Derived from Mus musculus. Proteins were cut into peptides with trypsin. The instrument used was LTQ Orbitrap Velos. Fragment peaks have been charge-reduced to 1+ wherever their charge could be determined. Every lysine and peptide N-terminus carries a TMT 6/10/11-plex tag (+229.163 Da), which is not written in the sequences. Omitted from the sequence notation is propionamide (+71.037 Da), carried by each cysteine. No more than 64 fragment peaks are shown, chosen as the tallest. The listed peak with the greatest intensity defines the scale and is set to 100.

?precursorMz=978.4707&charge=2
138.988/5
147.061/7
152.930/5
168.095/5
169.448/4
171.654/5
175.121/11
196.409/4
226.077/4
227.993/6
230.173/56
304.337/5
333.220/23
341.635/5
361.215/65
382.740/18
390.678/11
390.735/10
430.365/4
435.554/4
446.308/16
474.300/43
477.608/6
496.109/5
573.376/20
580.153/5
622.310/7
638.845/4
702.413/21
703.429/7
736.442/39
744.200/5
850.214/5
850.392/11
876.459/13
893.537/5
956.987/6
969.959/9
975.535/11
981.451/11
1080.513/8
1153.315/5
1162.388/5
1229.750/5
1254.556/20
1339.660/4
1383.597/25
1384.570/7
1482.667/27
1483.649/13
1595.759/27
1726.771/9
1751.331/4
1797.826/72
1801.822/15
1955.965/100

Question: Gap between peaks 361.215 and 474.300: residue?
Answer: Peak-to-peak difference 113.085; matches leucine or isoleucine (L/I), residue mass 113.084.

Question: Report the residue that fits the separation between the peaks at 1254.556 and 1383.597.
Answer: The gap comes to 129.041. The residue that fits is glutamate (E), residue mass 129.043.

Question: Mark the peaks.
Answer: 175.121 [y1 +R]; 622.310 [y5]; 850.392 [y7 +NN]; 1080.513 [y9 +VM]; 1254.556 [y10 +C]; 1383.597 [y11 +E]; 1482.667 [y12 +V]; 1595.759 [y13 +I]; 361.215 [b1 +M]; 474.300 [b2 +I]; 702.413 [b4 +VE]; 876.459 [b5 +C]; 975.535 [b6 +V]; 333.220 [a1]; 446.308 [a2]; 1955.965 [p]; 230.173 [intact tag]

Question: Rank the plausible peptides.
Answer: MIVECVMNNATCTR 99%

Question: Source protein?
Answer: Fatty acid-binding protein 5 (Fabp5, Q05816), residues 116 to 129.